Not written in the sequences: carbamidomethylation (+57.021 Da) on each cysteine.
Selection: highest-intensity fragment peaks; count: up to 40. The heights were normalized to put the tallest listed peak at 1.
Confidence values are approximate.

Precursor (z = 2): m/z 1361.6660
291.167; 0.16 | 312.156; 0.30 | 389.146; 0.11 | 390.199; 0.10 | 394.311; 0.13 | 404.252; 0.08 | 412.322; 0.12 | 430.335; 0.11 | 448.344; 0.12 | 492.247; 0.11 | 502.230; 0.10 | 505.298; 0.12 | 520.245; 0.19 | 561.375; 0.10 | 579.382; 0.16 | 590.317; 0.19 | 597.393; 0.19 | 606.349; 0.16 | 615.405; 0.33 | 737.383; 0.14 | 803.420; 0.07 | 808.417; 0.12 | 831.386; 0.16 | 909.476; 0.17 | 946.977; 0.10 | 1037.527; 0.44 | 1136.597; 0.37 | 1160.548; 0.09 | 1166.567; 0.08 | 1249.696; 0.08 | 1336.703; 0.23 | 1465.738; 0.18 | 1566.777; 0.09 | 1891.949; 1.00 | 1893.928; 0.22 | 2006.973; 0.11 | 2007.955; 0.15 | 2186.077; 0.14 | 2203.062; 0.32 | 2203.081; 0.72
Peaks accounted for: 291.167 -> y3 +GSK; 404.252 -> y4 +L; 505.298 -> y5 +T; 606.349 -> y6 +T; 737.383 -> y7 +M; 808.417 -> y8 +A; 909.476 -> y9 +T; 1037.527 -> y10 +Q; 1136.597 -> y11 +V; 1249.696 -> y12 +L; 1336.703 -> y13 +S; 1465.738 -> y14 +E; 1566.777 -> y15 +T; 1891.949 -> y18 +PNN; 2006.973 -> y19 +D; 2203.081 -> y21 +PV; 520.245 -> b5; 831.386 -> b8 +PVD; 2186.077 -> y21-17; 1166.567 -> y22-18(2+); 502.230 -> b5-18; 492.247 -> a5; 312.156 -> internal PVD
Shortlist:
* IGDSFPVDPNNTESLVQTAMTTLGSK (prob. 99%)
Modifications: none; Bond coverage: 16 of 25; Protein match: T-complex protein 1 subunit epsilon (cct5, Q6NVI6); Location: 151-176; Order taken from the database: I1-F5, P6-V7, P9-N11, G24-K26

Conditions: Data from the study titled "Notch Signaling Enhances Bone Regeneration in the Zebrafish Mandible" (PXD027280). Organism(s): Danio rerio. The study asks how Notch signaling affects bone regeneration after mandibular injury in zebrafish, using pharmacological Notch inhibition and conditional transgenic Notch stimulation. Proteomics of the regenerating mandible tissue was used to examine how Notch shapes the metabolic landscape of the callus. Recorded for this sample: material: regenerating mandible tissue. Peptides were produced with trypsin as the protease. MS/MS acquired on Q Exactive HF. Fragments with a clear isotope pattern were recalculated as singly charged ions.